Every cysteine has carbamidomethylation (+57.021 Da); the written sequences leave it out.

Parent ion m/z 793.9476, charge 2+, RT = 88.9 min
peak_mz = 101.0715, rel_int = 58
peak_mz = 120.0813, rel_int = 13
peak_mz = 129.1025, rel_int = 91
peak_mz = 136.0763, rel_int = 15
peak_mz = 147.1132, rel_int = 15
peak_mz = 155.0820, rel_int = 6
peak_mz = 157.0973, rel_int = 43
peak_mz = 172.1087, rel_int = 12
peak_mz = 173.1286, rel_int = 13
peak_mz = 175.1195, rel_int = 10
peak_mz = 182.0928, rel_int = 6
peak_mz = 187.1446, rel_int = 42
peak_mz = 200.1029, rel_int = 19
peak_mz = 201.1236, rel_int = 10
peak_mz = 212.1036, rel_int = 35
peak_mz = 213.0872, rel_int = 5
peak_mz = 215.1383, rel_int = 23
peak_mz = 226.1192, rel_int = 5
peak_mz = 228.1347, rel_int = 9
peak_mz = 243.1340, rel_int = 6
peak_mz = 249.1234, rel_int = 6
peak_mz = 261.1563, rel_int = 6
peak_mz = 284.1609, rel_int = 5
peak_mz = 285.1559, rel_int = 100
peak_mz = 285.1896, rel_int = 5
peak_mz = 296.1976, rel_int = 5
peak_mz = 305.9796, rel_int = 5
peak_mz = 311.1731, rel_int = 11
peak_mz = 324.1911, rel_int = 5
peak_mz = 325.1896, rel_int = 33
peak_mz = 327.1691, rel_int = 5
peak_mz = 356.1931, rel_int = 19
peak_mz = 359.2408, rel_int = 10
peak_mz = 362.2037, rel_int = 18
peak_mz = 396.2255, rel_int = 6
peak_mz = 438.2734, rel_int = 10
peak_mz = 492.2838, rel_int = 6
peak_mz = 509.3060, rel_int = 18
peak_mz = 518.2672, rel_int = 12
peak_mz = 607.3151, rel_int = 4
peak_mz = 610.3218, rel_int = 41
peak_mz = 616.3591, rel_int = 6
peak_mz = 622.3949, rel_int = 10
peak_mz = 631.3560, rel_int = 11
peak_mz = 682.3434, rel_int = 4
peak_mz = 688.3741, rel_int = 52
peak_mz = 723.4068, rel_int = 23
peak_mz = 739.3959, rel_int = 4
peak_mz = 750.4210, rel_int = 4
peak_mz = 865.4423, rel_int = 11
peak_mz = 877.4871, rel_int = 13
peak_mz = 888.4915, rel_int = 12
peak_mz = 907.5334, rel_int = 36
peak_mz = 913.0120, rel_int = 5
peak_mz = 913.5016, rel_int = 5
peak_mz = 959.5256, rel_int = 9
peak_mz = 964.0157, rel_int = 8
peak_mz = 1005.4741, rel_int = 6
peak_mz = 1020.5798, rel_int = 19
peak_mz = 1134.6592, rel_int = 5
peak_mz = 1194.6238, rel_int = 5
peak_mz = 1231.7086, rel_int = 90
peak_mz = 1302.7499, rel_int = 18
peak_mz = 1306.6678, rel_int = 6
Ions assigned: [(147.1132, "y1"), (261.1563, "y2"), (362.2037, "y3"), (610.3218, "y5"), (723.4068, "y6"), (907.5334, "y8"), (1134.6592, "y10"), (1231.7086, "y11"), (616.3591, "y11++"), (1302.7499, "y12"), (157.0973, "b2"), (285.1559, "b3"), (356.1931, "b4"), (129.1025, "a2"), (172.1087, "int QA-CO"), (187.1446, "int IT-CO"), (200.1029, "int QA"), (212.1036, "int PN"), (215.1383, "int IT"), (228.1347, "int VQ"), (249.1234, "int TF"), (325.1896, "int PNI"), (396.2255, "int VQAP"), (438.2734, "int PNIL"), (509.3060, "int PNILA"), (622.3949, "int PNILAI"), (101.0715, "imm Q"), (120.0813, "imm F")]
Rank 1: GVQAPNILAITFTNK
Chance of being right: 0.99
Molecular formula: C72H119N19O21
Calculated monoisotopic mass: 1585.8828 Da
Share of listed intensity explained: 71%
Protein: ATP-dependent DNA helicase PcrA (pcrA, Q18D66)
Organism: Clostridioides difficile

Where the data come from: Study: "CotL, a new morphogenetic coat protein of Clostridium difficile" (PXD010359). Sample source (organism): Clostridioides difficile 630. Sample details: strain: 630; material: spores; extract: total spore proteins, urea 8 M. The digesting enzyme was trypsin. Fragment spectra were generated by HCD and measured on Q Exactive HF.